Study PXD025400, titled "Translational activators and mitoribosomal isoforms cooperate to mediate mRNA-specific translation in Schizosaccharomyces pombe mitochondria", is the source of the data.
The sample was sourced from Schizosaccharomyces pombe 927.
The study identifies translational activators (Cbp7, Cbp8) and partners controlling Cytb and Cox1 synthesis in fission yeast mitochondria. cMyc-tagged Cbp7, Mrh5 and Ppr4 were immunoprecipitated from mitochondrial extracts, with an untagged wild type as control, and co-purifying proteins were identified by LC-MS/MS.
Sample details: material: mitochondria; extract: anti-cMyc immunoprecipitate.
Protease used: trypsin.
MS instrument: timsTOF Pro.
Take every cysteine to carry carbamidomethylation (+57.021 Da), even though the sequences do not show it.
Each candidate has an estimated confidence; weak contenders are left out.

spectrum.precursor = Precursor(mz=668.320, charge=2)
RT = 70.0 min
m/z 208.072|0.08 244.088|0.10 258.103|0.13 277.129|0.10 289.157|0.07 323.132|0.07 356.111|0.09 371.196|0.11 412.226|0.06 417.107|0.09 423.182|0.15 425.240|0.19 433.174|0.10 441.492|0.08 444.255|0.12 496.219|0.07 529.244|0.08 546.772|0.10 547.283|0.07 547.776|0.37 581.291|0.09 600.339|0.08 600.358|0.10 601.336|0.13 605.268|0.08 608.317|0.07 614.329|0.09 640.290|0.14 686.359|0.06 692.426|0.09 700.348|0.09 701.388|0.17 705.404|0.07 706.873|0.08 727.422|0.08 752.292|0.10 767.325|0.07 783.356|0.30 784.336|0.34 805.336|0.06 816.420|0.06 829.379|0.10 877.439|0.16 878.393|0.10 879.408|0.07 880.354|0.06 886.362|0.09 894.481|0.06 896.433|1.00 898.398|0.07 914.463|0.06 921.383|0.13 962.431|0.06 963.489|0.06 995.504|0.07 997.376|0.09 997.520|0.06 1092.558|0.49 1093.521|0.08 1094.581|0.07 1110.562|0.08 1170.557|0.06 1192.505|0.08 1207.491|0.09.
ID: NEPVLDSAMFGR
Certainty: 0.90
Other possibilities: -
Modified residues: none; Formula: C57H90N16O19S; Share of listed intensity explained: 28%; Bond coverage: 5 of 11; Measured neutral mass: 1334.625 Da; Residues the ladder does not order: N1-E2, D6-S7, A8-R12
Marked peaks:
m/z 208.072|0.08 [n/a] 244.088|0.10 [n/a] 258.103|0.13 [n/a] 277.129|0.10 [n/a] 289.157|0.07 [n/a] 323.132|0.07 [n/a] 356.111|0.09 [n/a] 371.196|0.11 [n/a] 412.226|0.06 [n/a] 417.107|0.09 [n/a] 423.182|0.15 [n/a] 425.240|0.19 [internal-PVLD] 433.174|0.10 [n/a] 441.492|0.08 [n/a] 444.255|0.12 [n/a] 496.219|0.07 [n/a] 529.244|0.08 [n/a] 546.772|0.10 [n/a] 547.283|0.07 [n/a] 547.776|0.37 [n/a] 581.291|0.09 [y5] 600.339|0.08 [n/a] 600.358|0.10 [n/a] 601.336|0.13 [n/a] 605.268|0.08 [n/a] 608.317|0.07 [n/a] 614.329|0.09 [n/a] 640.290|0.14 [n/a] 686.359|0.06 [n/a] 692.426|0.09 [n/a] 700.348|0.09 [n/a] 701.388|0.17 [n/a] 705.404|0.07 [n/a] 706.873|0.08 [n/a] 727.422|0.08 [n/a] 752.292|0.10 [n/a] 767.325|0.07 [n/a] 783.356|0.30 [y7] 784.336|0.34 [n/a] 805.336|0.06 [n/a] 816.420|0.06 [n/a] 829.379|0.10 [n/a] 877.439|0.16 [n/a] 878.393|0.10 [n/a] 879.408|0.07 [y8-NH3] 880.354|0.06 [n/a] 886.362|0.09 [n/a] 894.481|0.06 [n/a] 896.433|1.00 [y8] 898.398|0.07 [n/a] 914.463|0.06 [n/a] 921.383|0.13 [n/a] 962.431|0.06 [n/a] 963.489|0.06 [n/a] 995.504|0.07 [y9] 997.376|0.09 [n/a] 997.520|0.06 [n/a] 1092.558|0.49 [y10] 1093.521|0.08 [n/a] 1094.581|0.07 [n/a] 1110.562|0.08 [n/a] 1170.557|0.06 [n/a] 1192.505|0.08 [n/a] 1207.491|0.09 [n/a].